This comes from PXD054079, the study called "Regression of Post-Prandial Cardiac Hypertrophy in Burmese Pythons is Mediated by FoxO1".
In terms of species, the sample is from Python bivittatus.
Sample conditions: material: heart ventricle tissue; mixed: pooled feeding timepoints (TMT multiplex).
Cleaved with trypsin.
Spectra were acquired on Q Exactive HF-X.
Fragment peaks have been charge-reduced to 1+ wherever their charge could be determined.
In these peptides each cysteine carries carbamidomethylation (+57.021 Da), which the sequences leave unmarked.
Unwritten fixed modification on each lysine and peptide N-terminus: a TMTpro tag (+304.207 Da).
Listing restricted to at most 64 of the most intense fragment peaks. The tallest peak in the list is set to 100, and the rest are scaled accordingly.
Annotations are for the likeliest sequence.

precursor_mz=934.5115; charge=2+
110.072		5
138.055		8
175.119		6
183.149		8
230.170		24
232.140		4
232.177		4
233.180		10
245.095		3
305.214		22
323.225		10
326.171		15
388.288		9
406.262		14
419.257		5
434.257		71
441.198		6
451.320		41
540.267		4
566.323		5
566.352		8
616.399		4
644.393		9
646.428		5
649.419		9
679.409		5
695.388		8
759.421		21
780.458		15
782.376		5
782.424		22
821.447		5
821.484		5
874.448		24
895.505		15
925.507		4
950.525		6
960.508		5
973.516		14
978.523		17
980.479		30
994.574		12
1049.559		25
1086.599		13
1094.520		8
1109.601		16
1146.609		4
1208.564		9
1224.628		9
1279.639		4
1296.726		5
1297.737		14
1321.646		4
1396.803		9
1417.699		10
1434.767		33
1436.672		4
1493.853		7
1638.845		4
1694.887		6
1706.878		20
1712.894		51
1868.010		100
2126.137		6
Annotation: tag ion (305.214), internal PID (326.171), a1 (406.262), b1 (434.257), internal PIDD (441.198), y1 (451.320), internal PIDDV (540.267), y2 (566.352), a3 (616.399), b3 (644.393), y3 (695.388), b4 (759.421), y4 (782.424), b5 (874.448), y5 (895.505), precursor-H2O(2+) (925.507), b6 (973.516), y6 (994.574), b7 (1086.599), y7 (1109.601), y8 (1224.628), b10 (1417.699), y10 (1434.767), precursor (1868.010)
Best candidate: EPIDDVLSEDK [very strong, 99%]
PTMs: only the fixed ones; Molecular formula: C69[13C]14H136N14[15N]4O29; Error: +0.7 ppm; Protein: 28S ribosomal protein S22, mitochondrial isoform X1 (MRPS22, A0A9F2QVY7); Protein positions: 117-127; Species: Python bivittatus; Precursor neutral mass: 1867.008 Da